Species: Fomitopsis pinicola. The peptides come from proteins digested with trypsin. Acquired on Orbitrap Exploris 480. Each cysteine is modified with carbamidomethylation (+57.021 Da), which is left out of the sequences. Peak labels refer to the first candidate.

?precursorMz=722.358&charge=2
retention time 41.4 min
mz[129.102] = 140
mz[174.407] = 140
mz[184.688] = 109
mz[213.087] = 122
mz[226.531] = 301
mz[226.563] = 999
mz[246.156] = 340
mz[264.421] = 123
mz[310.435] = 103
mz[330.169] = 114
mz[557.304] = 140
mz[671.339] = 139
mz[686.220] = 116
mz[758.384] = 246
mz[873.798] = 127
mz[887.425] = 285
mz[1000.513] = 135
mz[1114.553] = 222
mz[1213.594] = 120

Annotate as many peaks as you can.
[(213.087, "b2-H2O"), (246.156, "y2"), (330.169, "b3"), (557.304, "b5"), (671.339, "y6"), (758.384, "y7"), (887.425, "b8"), (1000.513, "y9"), (1114.553, "y10"), (1213.594, "y11")]

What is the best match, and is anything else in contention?
ETVNLESNPVDAR
Confidence: 99%

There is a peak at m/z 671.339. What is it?
You are looking at y6 at m/z 671.339, which corresponds to the last 6 residues (NPVDAR), charge 1+.

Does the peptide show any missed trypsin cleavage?
No missed cleavages.

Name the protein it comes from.
PRP1 splicing factor N-terminal domain-containing protein (DAEQUDRAFT_702896, A0A165TSQ7, Daedalea quercina), residues 381 to 393 (shared; other genes: 1).